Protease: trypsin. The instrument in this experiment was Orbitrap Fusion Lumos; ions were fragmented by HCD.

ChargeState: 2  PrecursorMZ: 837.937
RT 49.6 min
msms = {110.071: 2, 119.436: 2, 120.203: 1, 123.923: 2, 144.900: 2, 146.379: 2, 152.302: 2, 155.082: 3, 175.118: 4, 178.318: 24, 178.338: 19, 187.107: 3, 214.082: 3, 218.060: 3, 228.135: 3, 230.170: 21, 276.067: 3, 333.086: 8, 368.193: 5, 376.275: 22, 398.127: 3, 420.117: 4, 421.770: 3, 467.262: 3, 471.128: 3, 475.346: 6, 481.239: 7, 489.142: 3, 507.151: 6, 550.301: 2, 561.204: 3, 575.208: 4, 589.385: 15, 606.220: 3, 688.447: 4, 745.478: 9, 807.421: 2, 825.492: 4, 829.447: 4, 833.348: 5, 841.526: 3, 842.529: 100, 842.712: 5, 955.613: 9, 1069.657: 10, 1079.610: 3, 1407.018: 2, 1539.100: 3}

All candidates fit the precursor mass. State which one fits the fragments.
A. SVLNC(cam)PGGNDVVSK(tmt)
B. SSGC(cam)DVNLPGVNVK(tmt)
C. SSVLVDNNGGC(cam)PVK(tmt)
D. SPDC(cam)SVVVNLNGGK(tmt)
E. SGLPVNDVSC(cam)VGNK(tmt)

B
Matched b and y ions per candidate: 2 for A, 11 for B, 2 for C, 1 for D and 1 for E.

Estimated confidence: 0.99
Peak identities: int PG (155.082), b3-H2O (214.082), int GC(cam) (218.060), int NL (228.135), intact tag (230.170), int C(cam)D (276.067), int GC(cam)D (333.086), int PGVN (368.193), y1 (376.275), int SGC(cam)D (420.117), int PGVNV (467.262), y2 (475.346), b5-H2O (489.142), b5 (507.151), y3 (589.385), b6 (606.220), y4 (688.447), y5 (745.478), b8 (833.348), y6 (842.529), y7 (955.613), y8 (1069.657)